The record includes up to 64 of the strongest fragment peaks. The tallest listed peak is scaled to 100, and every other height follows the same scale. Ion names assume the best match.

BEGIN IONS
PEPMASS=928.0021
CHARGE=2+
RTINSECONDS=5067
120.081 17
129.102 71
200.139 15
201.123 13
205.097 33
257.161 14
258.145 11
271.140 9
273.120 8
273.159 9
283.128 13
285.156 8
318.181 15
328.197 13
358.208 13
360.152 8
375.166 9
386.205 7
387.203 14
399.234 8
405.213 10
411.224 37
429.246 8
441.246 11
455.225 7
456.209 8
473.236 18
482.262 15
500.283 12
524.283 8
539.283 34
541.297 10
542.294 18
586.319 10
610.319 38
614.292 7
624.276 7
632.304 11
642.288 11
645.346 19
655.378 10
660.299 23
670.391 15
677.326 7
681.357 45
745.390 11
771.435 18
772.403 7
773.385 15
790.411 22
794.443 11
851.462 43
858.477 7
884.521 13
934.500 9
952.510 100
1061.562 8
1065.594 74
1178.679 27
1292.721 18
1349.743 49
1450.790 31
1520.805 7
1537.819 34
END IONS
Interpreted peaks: 120.081 -> imm F; 200.139 -> int AK; 201.123 -> int IS; 205.097 -> b2; 257.161 -> int GAK; 258.145 -> int GIS; 271.140 -> int AAGA; 273.120 -> int TGN; 283.128 -> y2; 285.156 -> int GNL; 318.181 -> b3; 328.197 -> int AGAK; 358.208 -> int GAKT; 360.152 -> int STGN; 386.205 -> int TGNL; 387.203 -> b4-H2O; 405.213 -> b4; 411.224 -> y3; 482.262 -> y4; 539.283 -> y5; 610.319 -> y6; 660.299 -> b7-NH3; 677.326 -> b7; 681.357 -> y7; 772.403 -> b8-H2O; 773.385 -> b8-NH3; 790.411 -> b8; 794.443 -> y8; 851.462 -> y9; 934.500 -> y10-H2O; 952.510 -> y10; 1061.562 -> b11; 1065.594 -> y11; 1178.679 -> y12; 1292.721 -> y13; 1349.743 -> y14; 1450.790 -> y15; 1520.805 -> y16-NH3; 1537.819 -> y16
Putative peptide: FGISTGNLITGLAAGAKTY
Estimated probability: 99%
Lower-ranked matches: none in contention
Mods: none
Elemental formula: C84H135N21O26
Calculated mass: 1853.9887 Da
Precursor error: +0.5 ppm
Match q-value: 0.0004
Protein match: Carbamoyl-phosphate synthase [ammonia], mitochondrial (CPS1, P31327)
Location: 291-309
Protein's organism: Homo sapiens
Residues the ladder does not order: F1-G2, T18-Y19

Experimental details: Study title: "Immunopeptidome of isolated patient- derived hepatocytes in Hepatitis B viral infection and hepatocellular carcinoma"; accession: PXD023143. Species of origin: Homo sapiens. Conditions of this sample: extract: HLA-I bound peptides (immunoprecipitation). No enzymatic digestion preceded the measurement of these peptides. The instrument was Orbitrap Fusion Lumos, and the fragmentation method was HCD.